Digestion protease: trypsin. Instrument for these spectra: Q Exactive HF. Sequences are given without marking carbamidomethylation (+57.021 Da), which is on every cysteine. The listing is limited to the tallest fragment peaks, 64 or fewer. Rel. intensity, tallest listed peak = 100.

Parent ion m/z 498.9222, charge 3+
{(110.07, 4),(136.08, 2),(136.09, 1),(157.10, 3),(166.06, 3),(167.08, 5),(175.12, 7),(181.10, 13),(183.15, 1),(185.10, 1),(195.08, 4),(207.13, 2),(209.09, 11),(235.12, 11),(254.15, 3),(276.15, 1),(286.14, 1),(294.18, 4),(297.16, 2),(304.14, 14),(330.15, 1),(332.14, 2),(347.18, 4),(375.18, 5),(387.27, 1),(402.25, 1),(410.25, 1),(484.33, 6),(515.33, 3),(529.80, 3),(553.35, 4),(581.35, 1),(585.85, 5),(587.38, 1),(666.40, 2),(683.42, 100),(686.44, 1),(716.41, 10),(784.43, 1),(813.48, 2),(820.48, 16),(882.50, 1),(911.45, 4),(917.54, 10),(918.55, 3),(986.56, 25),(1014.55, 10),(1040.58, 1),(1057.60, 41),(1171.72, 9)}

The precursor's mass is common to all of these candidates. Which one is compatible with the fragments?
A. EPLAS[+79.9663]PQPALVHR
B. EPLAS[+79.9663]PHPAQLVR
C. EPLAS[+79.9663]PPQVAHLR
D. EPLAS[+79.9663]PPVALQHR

Pick B, EPLAS[+79.9663]PHPAQLVR.

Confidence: very strong
Marked peaks:
175.12,y1
387.27,y3
515.33,y4
683.42,y6
820.48,y7
917.54,y8
666.40,y6-NH3
986.56,y9-H3PO4
1057.60,y10-H3PO4
585.85,y11-H3PO4 2+
209.09,b2-H2O
207.13,internal PH-CO
235.12,internal PH
297.16,internal PAQ
110.07,imm. H